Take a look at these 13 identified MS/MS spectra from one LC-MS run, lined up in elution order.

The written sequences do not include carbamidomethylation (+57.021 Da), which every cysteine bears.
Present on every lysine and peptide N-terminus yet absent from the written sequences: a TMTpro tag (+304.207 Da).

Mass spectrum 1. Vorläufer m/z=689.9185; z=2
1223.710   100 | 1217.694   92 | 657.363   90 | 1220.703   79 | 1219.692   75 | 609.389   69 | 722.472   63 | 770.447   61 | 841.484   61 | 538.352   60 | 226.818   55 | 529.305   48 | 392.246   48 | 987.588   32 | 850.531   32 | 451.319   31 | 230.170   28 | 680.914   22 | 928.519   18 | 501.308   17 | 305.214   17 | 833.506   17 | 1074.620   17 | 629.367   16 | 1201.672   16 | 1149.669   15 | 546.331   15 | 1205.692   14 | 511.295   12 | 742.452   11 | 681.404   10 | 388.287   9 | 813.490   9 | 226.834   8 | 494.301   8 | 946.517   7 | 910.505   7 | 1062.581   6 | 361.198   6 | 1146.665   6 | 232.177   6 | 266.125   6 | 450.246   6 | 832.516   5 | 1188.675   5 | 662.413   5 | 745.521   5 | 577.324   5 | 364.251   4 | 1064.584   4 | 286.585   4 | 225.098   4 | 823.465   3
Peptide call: SHQLASK
Match probability: 99%
PTMs: only the fixed ones; Theoretical neutral mass: 1377.8225 Da
Peak identities:
b(3) 657.363
y(3) 609.389
y(4) 722.472
b(4) 770.447
b(5) 841.484
y(2) 538.352
b(2) 529.305
b(1) 392.246
y(6) 987.588
y(5) 850.531
y(1) 451.319
precursor-18^2 680.914
b(6) 928.519
a(2) 501.308
cleaved tag 305.214
y(5)-17 833.506
a(3) 629.367
b(2)-18 511.295
a(4) 742.452
precursor-17^2 681.404
a(5) 813.490
y(6)^2 494.301
b(6)-18 910.505
HQ internal 266.125
HQLA internal 450.246
y(5)-18 832.516
a(1) 364.251

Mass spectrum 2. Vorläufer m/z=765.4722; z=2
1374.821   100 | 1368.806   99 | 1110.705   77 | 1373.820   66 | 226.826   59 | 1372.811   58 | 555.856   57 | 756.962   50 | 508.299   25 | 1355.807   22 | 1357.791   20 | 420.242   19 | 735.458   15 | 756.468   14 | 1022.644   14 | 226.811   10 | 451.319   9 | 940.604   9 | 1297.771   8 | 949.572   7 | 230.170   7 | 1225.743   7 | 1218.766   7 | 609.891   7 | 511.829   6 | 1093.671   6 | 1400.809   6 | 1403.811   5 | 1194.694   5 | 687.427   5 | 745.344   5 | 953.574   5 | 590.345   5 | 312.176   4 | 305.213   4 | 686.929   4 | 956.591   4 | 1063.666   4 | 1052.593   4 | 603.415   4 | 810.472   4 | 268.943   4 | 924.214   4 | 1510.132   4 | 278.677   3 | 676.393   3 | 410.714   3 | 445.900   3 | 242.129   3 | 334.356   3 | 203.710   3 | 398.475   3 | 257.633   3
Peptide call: DGLKPVHR
Match probability: 95%
PTMs: only the fixed ones; Theoretical neutral mass: 1528.9335 Da
Peak identities:
y(7) 1110.705
y(7)^2 555.856
precursor-17^2 756.962
y(4) 508.299
b(7) 1355.807
b(1) 420.242
precursor-18^2 756.468
b(4) 1022.644
y(5) 940.604
b(6) 1218.766
b(6)^2 609.891
b(4)^2 511.829
y(7)-17 1093.671
b(3) 590.345
y(2) 312.176
cleaved tag 305.213
GLK internal 603.415

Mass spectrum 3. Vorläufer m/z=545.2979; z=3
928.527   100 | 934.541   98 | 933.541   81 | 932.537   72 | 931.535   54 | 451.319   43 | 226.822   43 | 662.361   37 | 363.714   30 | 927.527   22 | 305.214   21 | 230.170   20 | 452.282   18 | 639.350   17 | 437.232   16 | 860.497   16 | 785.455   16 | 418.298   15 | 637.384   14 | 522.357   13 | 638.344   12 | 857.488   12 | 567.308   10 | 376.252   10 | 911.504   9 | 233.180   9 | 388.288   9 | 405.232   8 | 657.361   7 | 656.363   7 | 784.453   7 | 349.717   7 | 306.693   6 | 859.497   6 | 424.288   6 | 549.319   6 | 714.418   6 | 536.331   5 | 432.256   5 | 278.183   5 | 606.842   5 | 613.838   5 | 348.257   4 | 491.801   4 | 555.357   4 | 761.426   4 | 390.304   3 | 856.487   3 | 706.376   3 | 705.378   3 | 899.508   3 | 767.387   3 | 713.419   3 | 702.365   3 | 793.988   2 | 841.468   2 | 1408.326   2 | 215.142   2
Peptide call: LHGNM(ox)VPLNYR
Match probability: 90%
PTMs: oxidation on M5; Theoretical neutral mass: 1632.8731 Da
Peak identities:
y(5) 662.361
b(4)^2 363.714
cleaved tag 305.214
b(5)^2 437.232
b(1) 418.298
b(3)^2 306.693
b(2)^2 278.183
b(2) 555.357
y(6) 761.426
a(1) 390.304

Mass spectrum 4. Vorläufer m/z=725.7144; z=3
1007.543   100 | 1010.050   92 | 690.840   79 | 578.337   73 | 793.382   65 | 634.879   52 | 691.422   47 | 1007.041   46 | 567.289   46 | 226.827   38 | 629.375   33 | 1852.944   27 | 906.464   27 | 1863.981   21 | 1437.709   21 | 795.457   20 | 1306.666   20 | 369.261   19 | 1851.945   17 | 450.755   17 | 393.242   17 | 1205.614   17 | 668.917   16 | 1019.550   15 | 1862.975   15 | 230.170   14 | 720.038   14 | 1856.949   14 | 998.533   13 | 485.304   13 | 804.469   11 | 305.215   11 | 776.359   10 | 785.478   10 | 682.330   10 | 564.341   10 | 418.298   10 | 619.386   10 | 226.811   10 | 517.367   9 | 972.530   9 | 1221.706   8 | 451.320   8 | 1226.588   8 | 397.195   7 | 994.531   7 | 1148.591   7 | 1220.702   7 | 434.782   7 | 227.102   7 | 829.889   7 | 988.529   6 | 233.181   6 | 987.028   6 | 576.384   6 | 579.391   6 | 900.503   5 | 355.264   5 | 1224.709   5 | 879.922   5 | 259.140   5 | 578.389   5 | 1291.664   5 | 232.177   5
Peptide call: LVYDHGGNDDRPPLFR
Match probability: 90%
PTMs: only the fixed ones; Theoretical neutral mass: 2174.1193 Da
Peak identities:
y(12)^2 690.840
y(5) 629.375
b(4) 795.457
y(7)^2 450.755
y(6)^2 393.242
precursor-17^3 720.038
cleaved tag 305.215
y(6) 785.478
y(12)-17^2 682.330
b(1) 418.298
b(2) 517.367
y(11)-17 1226.588
y(14)^2 829.889
y(7) 900.503
Another precursor seems to contribute: KMTGEILPEYQTR/3 at m/z 725.41, with y(4) 567.289, y(6) 793.382, y(7) 906.464, y(8) 1019.550, y(9) 1148.591, y(10) 1205.614, y(11) 1306.666, y(12) 1437.709

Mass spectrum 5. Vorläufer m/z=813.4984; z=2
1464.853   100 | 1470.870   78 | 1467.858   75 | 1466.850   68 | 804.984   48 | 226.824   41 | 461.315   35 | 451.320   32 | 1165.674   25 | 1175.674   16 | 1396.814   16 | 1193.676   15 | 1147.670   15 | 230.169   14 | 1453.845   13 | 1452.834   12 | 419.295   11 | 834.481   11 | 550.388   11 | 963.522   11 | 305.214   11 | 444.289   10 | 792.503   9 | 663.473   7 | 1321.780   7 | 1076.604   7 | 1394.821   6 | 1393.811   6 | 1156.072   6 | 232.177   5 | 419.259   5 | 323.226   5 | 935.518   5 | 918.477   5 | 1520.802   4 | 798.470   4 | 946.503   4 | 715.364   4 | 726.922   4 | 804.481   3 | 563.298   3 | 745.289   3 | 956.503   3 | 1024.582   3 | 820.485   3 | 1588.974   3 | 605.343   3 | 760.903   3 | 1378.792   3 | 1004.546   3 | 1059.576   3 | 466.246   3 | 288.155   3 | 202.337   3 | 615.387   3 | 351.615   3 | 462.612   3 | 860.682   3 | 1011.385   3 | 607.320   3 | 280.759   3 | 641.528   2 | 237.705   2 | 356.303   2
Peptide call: RPFEELVK
Match probability: 99%
PTMs: only the fixed ones; Theoretical neutral mass: 1624.9798 Da
Peak identities:
precursor-17^2 804.984
b(1) 461.315
y(1) 451.320
y(7) 1165.674
b(7) 1175.674
y(7)-18 1147.670
b(4) 834.481
y(2) 550.388
b(5) 963.522
cleaved tag 305.214
y(3) 663.473
b(6) 1076.604
b(5)-17 946.503
PFEELV internal 715.364
b(6)-17 1059.576

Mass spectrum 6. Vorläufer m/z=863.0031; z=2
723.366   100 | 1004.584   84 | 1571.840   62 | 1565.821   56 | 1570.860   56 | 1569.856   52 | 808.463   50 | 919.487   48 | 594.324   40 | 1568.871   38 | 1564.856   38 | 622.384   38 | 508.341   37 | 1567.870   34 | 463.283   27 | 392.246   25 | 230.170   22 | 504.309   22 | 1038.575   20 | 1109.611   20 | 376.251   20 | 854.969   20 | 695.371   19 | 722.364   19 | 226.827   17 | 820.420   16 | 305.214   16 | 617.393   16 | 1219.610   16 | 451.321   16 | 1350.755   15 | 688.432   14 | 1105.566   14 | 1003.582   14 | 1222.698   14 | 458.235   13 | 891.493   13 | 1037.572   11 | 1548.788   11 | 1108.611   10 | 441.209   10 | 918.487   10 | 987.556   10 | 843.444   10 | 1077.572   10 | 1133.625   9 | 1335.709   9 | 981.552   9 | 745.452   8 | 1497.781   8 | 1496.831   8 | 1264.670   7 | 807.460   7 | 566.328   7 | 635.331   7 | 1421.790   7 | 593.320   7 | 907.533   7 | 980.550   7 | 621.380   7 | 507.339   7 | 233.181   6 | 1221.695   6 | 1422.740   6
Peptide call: AQLAGPVVLNPGER
Match probability: 90%
PTMs: only the fixed ones; Theoretical neutral mass: 1723.9906 Da
Peak identities:
b(2) 504.309
b(1) 376.251
cleaved tag 305.214
b(3) 617.393
b(4) 688.432
y(4) 458.235
y(10) 1037.572
y(11) 1108.611
y(4)-17 441.209
b(5) 745.452
y(9) 980.550
y(12) 1221.695
Another precursor seems to contribute: SAMEPVWNGK/2 at m/z 863.97, with y(1) 451.321, b(2) 463.283, y(2) 508.341, b(3) 594.324, y(3) 622.384, b(4) 723.366, y(4) 808.463, b(5) 820.420, y(5) 907.533, b(6) 919.487, y(6) 1004.584, b(7) 1105.566, y(7) 1133.625, b(8) 1219.610, y(8) 1264.670, y(9) 1335.709

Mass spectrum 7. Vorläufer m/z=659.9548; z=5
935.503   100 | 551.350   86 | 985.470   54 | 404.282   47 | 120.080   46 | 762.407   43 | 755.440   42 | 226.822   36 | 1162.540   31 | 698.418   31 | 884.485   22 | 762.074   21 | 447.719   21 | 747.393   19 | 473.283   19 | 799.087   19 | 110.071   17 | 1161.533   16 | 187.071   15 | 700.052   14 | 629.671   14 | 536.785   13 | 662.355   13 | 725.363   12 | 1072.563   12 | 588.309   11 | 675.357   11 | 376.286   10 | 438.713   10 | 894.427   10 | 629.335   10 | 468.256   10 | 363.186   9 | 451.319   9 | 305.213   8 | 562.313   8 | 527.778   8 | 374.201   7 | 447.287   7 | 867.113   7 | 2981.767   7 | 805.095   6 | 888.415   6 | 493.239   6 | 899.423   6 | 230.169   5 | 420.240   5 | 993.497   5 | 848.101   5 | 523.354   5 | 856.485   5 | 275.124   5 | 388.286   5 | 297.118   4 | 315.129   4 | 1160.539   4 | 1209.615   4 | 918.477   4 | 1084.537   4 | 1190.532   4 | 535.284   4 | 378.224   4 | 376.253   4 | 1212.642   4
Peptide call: VFFGEQGELVKDEHHPLHDLNAR
Match probability: 99%
PTMs: only the fixed ones; Theoretical neutral mass: 3294.7395 Da
Peak identities:
y(8) 935.503
b(2) 551.350
b(1) 404.282
imm. F 120.080
y(17)^3 M+1 762.407
b(4) 755.440
b(3) 698.418
b(5) 884.485
y(17)^3 762.074
y(4) 473.283
imm. H 110.071
GE internal 187.071
y(15)^3 700.052
y(13)^3 M+1 629.671
y(9)^2 536.785
y(14)^3 662.355
y(6) 725.363
y(9) 1072.563
y(5) 588.309
a(1) 376.286
y(13)^3 629.335
y(8)^2 468.256
y(6)^2 363.186
cleaved tag 305.213
y(9)-18^2 527.778
a(2) 523.354
a(5) 856.485
HH internal 275.124
GEQ-18 internal 297.118
GEQ internal 315.129
y(10) 1209.615
y(8)-17 918.477

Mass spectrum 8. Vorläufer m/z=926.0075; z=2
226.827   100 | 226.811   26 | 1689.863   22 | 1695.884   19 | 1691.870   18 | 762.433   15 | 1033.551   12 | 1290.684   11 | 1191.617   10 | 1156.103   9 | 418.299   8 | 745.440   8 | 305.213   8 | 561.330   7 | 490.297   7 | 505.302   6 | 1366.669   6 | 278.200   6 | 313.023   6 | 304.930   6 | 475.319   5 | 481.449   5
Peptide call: GQAVSAAGSLTGQMLR
Match probability: 90%
PTMs: only the fixed ones; Theoretical neutral mass: 1850.0005 Da
Peak identities:
b(9) 1033.551
y(13) 1290.684
y(12) 1191.617
cleaved tag 305.213
b(3) 561.330
b(2) 490.297

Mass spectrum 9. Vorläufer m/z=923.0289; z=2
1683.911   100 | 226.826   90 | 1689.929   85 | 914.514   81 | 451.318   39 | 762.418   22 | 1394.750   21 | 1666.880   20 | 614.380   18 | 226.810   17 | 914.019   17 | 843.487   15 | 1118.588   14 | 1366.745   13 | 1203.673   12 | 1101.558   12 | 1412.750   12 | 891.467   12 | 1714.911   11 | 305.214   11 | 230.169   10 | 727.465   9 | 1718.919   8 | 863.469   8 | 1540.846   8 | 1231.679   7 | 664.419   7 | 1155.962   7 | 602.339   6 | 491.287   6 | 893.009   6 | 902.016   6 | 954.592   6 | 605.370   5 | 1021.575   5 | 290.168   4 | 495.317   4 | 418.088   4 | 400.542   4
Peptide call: WRDEINIYK
Match probability: 99%
PTMs: only the fixed ones; Theoretical neutral mass: 1844.0442 Da
Peak identities:
precursor-17^2 914.514
y(1) 451.318
b(3) 762.418
y(2) 614.380
precursor-18^2 914.019
b(6) 1118.588
a(7) 1203.673
b(6)-17 1101.558
b(4) 891.467
cleaved tag 305.214
y(3) 727.465
a(4) 863.469
b(7) 1231.679
b(1) 491.287
y(5) 954.592

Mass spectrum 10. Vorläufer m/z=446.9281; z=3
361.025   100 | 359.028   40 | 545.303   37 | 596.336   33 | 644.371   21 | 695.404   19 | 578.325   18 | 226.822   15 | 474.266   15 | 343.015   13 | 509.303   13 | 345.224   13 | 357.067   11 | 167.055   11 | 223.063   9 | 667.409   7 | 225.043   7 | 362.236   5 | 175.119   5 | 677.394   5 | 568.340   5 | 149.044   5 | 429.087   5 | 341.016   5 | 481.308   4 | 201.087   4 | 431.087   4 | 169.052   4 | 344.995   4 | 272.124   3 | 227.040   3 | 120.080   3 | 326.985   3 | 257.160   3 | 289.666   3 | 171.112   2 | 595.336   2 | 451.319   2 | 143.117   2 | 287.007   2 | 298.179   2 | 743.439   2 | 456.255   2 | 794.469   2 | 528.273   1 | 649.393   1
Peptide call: GFSVVAEAVR
Match probability: 99%
PTMs: only the fixed ones; Theoretical neutral mass: 1337.7628 Da
Peak identities:
y(5) 545.303
b(3) 596.336
y(6) 644.371
b(4) 695.404
b(3)-18 578.325
y(4) 474.266
b(2) 509.303
y(3) 345.224
a(4) 667.409
b(1) 362.236
y(1) 175.119
b(4)-18 677.394
a(3) 568.340
a(2) 481.308
AE internal 201.087
AEA internal 272.124
imm. F 120.080
y(2)-17 257.160
VA internal 171.112
VA-28 internal 143.117
y(7) 743.439
y(4)-18 456.255
b(5) 794.469
y(5)-17 528.273

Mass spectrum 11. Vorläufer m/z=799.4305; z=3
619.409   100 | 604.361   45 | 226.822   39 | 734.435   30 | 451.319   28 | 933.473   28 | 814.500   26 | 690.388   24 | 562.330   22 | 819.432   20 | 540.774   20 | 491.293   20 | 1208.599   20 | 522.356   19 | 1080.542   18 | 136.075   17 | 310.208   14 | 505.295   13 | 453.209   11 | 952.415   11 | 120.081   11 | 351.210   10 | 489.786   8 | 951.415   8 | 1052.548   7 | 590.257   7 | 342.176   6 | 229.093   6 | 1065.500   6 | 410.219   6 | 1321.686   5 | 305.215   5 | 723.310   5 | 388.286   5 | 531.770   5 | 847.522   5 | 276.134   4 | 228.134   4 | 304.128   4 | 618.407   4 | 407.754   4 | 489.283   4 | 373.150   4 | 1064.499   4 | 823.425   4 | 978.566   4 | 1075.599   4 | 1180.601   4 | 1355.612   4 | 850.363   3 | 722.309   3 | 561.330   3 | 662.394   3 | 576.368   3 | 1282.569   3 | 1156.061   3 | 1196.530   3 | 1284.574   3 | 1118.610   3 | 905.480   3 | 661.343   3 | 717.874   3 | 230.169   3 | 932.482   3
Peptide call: WAQENFQLNNLDPAK
Match probability: 99%
PTMs: only the fixed ones; Theoretical neutral mass: 2395.2781 Da
Peak identities:
y(3) 619.409
y(4) 734.435
y(1) 451.319
b(5) 933.473
b(3) 690.388
b(2) 562.330
b(4) 819.432
b(1) 491.293
b(7) 1208.599
y(2) 522.356
b(6) 1080.542
y(3)^2 310.208
imm. F 120.081
a(6) 1052.548
LNN internal 342.176
NN internal 229.093
b(8) 1321.686
cleaved tag 305.215
y(5) 847.522
FQ internal 276.134
LN internal 228.134
y(7) 1075.599
a(7) 1180.601
a(3) 662.394
a(5) 905.480

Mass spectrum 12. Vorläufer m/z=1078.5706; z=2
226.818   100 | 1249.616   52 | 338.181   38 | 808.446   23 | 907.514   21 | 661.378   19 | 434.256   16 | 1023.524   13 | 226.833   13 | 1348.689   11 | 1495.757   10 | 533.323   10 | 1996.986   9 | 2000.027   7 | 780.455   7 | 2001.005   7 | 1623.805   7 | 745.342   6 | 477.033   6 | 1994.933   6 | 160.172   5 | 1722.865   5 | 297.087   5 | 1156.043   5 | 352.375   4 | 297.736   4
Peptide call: EVQFVPEPLAAAFDYR
Match probability: 90%
PTMs: only the fixed ones; Theoretical neutral mass: 2155.1274 Da
Peak identities:
y(11) 1249.616
y(2) 338.181
b(4) 808.446
b(5) 907.514
b(3) 661.378
b(1) 434.256
y(9) 1023.524
y(12) 1348.689
y(13) 1495.757
b(2) 533.323
a(4) 780.455
y(14) 1623.805
y(15) 1722.865

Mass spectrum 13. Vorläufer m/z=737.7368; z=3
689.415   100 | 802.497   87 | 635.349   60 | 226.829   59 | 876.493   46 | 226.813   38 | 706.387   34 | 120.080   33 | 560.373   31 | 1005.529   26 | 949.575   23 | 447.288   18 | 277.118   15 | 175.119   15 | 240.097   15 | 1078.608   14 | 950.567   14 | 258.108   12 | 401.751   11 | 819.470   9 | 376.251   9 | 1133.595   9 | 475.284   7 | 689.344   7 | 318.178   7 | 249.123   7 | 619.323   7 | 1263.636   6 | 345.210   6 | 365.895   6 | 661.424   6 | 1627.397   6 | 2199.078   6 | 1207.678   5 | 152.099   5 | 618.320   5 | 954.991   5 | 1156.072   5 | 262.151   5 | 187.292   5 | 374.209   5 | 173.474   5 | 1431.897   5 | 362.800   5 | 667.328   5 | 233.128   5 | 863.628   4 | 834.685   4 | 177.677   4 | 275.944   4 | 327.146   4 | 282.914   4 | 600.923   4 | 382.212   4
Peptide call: AALELFEQEGLAPYLSR
Match probability: 99%
PTMs: only the fixed ones; Theoretical neutral mass: 2210.1908 Da
Peak identities:
b(4) 689.415
b(5) 802.497
y(5) 635.349
y(8) 876.493
y(6) 706.387
imm. F 120.080
b(3) 560.373
y(9) 1005.529
b(6) 949.575
b(2) 447.288
FE internal 277.118
y(1) 175.119
EQ-18 internal 240.097
b(7) 1078.608
EQ internal 258.108
y(7) 819.470
b(1) 376.251
y(10) 1133.595
y(5)^2 318.178
FE-28 internal 249.123
a(4) 661.424
y(5)-17 618.320
y(2) 262.151
PYL internal 374.209

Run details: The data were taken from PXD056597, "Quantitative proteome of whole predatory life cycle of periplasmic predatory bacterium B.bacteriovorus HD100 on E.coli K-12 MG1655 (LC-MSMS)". Sample species: Bdellovibrio bacteriovorus HD100. Enzymatic digestion was performed using trypsin. MS/MS acquired on Orbitrap Fusion Lumos.